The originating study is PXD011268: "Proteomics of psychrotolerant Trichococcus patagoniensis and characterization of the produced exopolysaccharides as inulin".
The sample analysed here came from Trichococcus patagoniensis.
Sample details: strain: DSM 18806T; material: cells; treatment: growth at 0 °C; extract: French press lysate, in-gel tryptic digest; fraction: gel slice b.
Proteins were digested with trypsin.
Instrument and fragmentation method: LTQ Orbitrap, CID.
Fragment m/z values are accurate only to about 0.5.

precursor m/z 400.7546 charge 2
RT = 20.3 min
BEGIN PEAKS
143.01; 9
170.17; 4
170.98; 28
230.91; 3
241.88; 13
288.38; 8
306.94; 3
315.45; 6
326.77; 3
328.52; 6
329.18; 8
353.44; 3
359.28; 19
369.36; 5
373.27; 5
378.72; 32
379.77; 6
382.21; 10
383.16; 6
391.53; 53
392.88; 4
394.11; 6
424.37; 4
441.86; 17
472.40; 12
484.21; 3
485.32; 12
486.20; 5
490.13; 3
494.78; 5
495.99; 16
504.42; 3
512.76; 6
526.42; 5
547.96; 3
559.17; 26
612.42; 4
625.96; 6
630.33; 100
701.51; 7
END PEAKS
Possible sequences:
1) VAASLALR (prob. 99%)
PTMs: none | Elemental formula: C35H65N11O10 | Calculated monoisotopic mass: 799.4916 Da | Mass error: +3.8 ppm | Bond coverage: 6 of 7 | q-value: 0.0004 | Protein match: Elongation factor G (fusA, A0A2T5IP98) | Stretches of unproven order: L7-R8
Peak identities: 143.01 is a2, 170.98 is b2, 241.88 is b3, 288.38 is y2, 329.18 is b4, 359.28 is y3, 391.53 is parent-H2O(2+), 472.40 is y4, 485.32 is a6, 559.17 is y5, 612.42 is y6-H2O, 630.33 is y6, 701.51 is y7